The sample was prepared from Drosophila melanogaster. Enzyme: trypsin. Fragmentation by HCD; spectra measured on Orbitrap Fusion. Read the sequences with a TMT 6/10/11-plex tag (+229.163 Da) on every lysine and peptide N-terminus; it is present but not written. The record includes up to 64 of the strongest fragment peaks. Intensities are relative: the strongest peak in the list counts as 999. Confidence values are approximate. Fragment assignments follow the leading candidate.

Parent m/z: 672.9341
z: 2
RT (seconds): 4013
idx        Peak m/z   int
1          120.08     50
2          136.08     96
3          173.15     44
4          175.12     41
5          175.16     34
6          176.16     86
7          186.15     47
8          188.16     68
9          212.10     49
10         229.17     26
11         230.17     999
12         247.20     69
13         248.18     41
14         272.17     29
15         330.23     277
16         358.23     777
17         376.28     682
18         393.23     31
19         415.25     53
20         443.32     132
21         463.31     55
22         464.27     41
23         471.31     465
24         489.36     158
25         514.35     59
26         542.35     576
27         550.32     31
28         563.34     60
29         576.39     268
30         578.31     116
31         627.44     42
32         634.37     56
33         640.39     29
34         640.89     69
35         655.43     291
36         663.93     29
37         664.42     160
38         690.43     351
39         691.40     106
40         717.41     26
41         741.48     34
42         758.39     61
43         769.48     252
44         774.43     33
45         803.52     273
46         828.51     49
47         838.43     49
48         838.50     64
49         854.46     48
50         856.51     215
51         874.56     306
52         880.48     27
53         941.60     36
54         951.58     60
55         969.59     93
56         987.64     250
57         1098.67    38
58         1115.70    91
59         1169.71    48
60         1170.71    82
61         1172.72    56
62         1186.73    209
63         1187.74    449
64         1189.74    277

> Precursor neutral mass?
1343.854 Da, from (m/z − 1.00728) × 2.

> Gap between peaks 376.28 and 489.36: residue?
Observed 113.08, residue mass 113.08, matched to leucine or isoleucine (L/I).

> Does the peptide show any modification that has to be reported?
No, none.

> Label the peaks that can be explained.
376.28 -> y1 +K | 489.36 -> y2 +I | 576.39 -> y3 +S | 690.43 -> y4 +N | 803.52 -> y5 +L | 874.56 -> y6 +A | 987.64 -> y7 +L | 358.23 -> b1 +Q | 471.31 -> b2 +L | 542.35 -> b3 +A | 655.43 -> b4 +L | 769.48 -> b5 +N | 856.51 -> b6 +S | 969.59 -> b7 +I | 838.50 -> b6-H2O | 951.58 -> b7-H2O | 330.23 -> a1 | 443.32 -> a2 | 514.35 -> a3 | 627.44 -> a4 | 741.48 -> a5 | 828.51 -> a6 | 941.60 -> a7 | 663.93 -> precursor-H2O++ | 664.42 -> precursor-NH3++ | 230.17 -> cleaved tag

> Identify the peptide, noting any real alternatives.
QLALNSIK (secure, 99%)

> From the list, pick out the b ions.
b1, b2, b3, b4, b5, b6 and b7.